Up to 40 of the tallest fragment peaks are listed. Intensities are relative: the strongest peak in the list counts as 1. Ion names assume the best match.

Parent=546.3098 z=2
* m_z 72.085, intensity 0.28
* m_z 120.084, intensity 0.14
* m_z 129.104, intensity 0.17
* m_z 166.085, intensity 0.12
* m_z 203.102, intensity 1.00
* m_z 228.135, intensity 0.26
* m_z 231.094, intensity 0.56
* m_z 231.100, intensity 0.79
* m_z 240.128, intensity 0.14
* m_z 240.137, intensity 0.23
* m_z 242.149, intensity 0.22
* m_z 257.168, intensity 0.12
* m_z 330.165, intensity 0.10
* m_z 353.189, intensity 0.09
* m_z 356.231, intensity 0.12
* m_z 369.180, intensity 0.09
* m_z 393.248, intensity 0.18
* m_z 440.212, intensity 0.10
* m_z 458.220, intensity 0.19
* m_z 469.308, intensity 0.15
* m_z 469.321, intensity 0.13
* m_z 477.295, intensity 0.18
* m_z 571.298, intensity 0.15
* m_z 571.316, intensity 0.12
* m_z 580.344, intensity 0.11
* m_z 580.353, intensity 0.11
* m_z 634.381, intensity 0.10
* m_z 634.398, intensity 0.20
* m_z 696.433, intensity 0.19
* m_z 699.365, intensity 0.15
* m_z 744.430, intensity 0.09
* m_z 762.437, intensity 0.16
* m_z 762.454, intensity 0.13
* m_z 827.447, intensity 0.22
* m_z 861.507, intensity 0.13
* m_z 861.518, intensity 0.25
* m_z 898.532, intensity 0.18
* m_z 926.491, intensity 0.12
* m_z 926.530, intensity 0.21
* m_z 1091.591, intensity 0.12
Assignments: 166.085 is y1+; 203.102 is a2+; 228.135 is internal VQ; 231.100 is b2+; 242.149 is internal QI; 330.165 is b3+; 356.231 is internal QKV; 393.248 is y3+; 440.212 is b4-H2O+; 458.220 is b4+; 571.316 is b5+; 634.398 is y5+; 699.365 is b6+; 762.454 is y6+; 827.447 is b7+; 861.518 is y7+; 898.532 is a8+; 926.530 is b8+
Matches:
#1 TEVQIQKVF, 0.99
PTMs: none
Molecular formula: C50H82N12O15
Calculated mass: 1090.6023 Da
Precursor error: +2.6 ppm
Backbone bonds with an ion: 7 of 8
Organism: Homo sapiens
Stretches of unproven order: T1-E2

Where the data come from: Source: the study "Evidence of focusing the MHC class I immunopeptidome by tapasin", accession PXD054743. This one is from Homo sapiens. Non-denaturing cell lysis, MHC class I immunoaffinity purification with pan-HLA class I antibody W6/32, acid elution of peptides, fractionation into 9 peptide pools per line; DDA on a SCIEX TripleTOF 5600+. Experimental condition: strain: LCL 721.220; material: B-lymphoblast cell line; genotype: HLA-B*44:02 with tapasin; extract: MHC class I immunoaffinity purified peptides, acid eluted; fraction: 8. Proteolytic digestion was not part of the sample preparation. Instrument: TripleTOF 5600.